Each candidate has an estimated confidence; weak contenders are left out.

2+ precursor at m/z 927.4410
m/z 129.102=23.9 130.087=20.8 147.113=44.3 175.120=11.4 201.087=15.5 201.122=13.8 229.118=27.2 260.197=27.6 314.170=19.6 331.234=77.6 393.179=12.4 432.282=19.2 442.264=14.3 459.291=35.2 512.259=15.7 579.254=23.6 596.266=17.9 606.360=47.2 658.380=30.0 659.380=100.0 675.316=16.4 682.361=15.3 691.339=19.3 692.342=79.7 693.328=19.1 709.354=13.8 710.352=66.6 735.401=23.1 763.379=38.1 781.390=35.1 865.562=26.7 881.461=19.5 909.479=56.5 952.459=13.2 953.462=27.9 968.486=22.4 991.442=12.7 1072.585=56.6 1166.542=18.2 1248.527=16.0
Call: AELVAM(ox)HLSC(triox)EFQALK [fairly confident]
Modifications: oxidation on M6 and trioxidation on C10; Calculated monoisotopic mass: 1852.8699 Da; Mass error: -1.3 ppm; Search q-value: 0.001; Source protein: Dipeptidyl peptidase 3 (SMACR_04358, A0A8S9A2N1); Protein's organism: Sordaria macrospora; Observed mass: 1852.867 Da; Order taken from the database: A1-E2, V4-L8
Fragment matches: 147.113 is y1 | 260.197 is y2 | 331.234 is y3 | 459.291 is y4 | 606.360 is y5 | 735.401 is y6 | 201.087 is b2 | 314.170 is b3 | 881.461 is b8 | 968.486 is b9 | 1248.527 is b11 | 129.102 is y1-H2O | 130.087 is y1-NH3 | 442.264 is y4-NH3

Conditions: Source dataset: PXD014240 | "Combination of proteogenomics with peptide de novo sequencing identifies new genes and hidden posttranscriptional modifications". Organism(s): Sordaria macrospora. Conditions of this sample: strain: R19027 (wild type); genotype: wild type; genome: PRJNA391581; material: mycelium; time: 7 days; medium: BMM liquid medium; method: trypsin digestion, pH 8. Proteins were cut into peptides with trypsin.